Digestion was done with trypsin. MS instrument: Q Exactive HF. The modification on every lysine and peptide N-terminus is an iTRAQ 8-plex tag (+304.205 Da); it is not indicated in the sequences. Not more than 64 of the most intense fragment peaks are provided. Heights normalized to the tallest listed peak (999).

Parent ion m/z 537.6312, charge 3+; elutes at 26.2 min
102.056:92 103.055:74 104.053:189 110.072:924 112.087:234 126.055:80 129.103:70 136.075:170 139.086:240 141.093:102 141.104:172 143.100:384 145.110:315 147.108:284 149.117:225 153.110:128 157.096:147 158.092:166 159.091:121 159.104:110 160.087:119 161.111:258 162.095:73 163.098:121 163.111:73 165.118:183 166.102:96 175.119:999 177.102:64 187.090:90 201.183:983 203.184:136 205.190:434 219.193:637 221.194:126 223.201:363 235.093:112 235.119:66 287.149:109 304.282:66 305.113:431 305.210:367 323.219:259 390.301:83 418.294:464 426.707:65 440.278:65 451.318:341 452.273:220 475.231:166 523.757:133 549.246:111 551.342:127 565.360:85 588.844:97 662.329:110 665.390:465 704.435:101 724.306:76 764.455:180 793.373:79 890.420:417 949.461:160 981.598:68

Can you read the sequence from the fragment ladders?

The precursor ion at m/z 537.6312 carries charge 3+, so its neutral mass is 1609.872 Da.

Reading from the C-terminal end, the y series starts at water plus a proton (19.018):
y1 175.119: +156.101 = R
y? 549.246: +374.127 = unidentified residues
y? 662.329: +113.083 = L/I
y? 793.373: +131.044 = M
y? 890.420: +97.047 = P
Subtracting the last y ion from MH+: 720.46 = unidentified residues

In the b series, reading runs from the N-terminus and begins at a proton (1.007):
b1 418.294: +417.287 = L/I with the terminal +304.21
b2 565.360: +147.066 = F

Between the cleavages of b 565.360 and y 890.420, by the precursor mass: 156.11 = R

The steps fix LFRPML[gap 374.127]R, where a mass stands for residues that they leave open. L stands for leucine or isoleucine, which have the same mass.

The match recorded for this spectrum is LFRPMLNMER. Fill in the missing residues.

Gap 374.127 -> NME (374.126)
Calculated mass 1609.874 Da; observed 1609.872 Da.

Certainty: 0.99
Annotation:
| m/z | ion |
|---|---|
| 102.056 | immonium E |
| 104.053 | immonium M |
| 112.087 | immonium R-17 |
| 158.092 | y1-17 |
| 175.119 | y1 |
| 305.210 | whole tag |
| 390.301 | a1 |
| 418.294 | b1 |
| 523.757 | y8(2+) |
| 549.246 | y4 |
| 565.360 | b2 |
| 588.844 | b7(2+) |
| 662.329 | y5 |
| 704.435 | b3-17 |
| 793.373 | y6 |
| 890.420 | y7 |